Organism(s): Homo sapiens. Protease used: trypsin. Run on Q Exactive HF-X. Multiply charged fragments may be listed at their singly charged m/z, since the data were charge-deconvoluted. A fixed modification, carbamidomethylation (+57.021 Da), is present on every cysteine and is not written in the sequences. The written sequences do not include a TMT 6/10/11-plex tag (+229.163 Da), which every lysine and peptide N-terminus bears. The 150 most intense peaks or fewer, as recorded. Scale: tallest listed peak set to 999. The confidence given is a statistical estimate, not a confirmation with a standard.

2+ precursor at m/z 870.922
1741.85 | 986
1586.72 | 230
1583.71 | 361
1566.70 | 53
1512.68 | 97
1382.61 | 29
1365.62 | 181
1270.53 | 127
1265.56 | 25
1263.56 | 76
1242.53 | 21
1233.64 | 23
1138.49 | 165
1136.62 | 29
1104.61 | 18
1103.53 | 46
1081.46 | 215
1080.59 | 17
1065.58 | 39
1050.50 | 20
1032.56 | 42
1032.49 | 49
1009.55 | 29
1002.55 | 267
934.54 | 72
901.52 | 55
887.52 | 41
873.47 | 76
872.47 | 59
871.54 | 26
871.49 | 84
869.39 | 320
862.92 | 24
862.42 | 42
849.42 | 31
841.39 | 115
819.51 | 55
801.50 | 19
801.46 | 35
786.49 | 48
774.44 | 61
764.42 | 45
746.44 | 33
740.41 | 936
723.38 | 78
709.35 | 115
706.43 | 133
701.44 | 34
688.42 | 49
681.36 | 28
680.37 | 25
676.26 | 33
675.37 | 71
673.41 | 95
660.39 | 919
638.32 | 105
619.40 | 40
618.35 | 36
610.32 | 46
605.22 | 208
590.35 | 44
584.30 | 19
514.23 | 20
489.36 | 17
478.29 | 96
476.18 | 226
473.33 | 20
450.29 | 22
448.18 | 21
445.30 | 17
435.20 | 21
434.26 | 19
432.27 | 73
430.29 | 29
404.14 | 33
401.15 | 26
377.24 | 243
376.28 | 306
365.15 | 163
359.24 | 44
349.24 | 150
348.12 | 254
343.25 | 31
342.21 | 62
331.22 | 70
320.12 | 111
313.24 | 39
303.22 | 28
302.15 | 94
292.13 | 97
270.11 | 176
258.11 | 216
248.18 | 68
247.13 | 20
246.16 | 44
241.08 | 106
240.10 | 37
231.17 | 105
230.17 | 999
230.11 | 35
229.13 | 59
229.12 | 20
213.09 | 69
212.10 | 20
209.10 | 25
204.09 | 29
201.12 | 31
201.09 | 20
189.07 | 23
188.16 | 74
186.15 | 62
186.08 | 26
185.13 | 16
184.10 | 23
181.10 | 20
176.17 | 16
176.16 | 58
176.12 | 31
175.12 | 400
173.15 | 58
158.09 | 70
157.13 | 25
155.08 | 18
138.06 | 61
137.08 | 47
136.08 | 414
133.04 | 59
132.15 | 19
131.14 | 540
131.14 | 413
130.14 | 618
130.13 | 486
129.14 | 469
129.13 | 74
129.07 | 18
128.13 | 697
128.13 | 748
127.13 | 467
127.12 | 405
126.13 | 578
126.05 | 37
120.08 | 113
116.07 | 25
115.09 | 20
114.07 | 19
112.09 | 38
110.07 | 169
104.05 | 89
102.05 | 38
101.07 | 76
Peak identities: intact tag at 230.17, y6 at 660.39, reporter at 128.13, reporter at 128.13, reporter at 130.14, reporter at 126.13, reporter at 131.14, reporter at 130.13, reporter at 129.14, reporter at 127.13, reporter at 131.14, reporter at 127.12, y1 at 175.12, b1 at 377.24, b7 at 1081.46, int. PDG at 270.11, b8 at 1138.49, a1 at 349.24, b4 at 709.35, imm. F at 120.08, b3 at 638.32, intact tag M+1 at 231.17, b2 at 478.29, int. GML at 302.15, imm. M at 104.05, y11 at 1263.56, reporter at 129.13, y1-NH3 at 158.09, y3-NH3 at 342.21, y2-NH3 at 229.13, imm. C(cam) at 133.04, y9 at 1032.49, a3 at 610.32, y10 at 1103.53, y2 at 246.16, y3 at 359.24, imm. R-NH3 at 112.09, y1 M+1 at 176.12, b10 at 1382.61, a4 at 681.36, int. PDGM at 401.15, a2 at 450.29, int. PDGML at 514.23, reporter M+1 at 132.15
Peptide: FTCACPDGMLLAR [0.99]
Elemental formula: C71[13C]4H122N19[15N]O21S3
Monoisotopic mass: 1739.8360 Da
Matched intensity: 53%
Bonds covered: 9 of 12
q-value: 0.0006
Protein: Low-density lipoprotein receptor (LDLR, P01130)
Protein positions: 694-706
Order taken from the database: C5-D7, M9-L10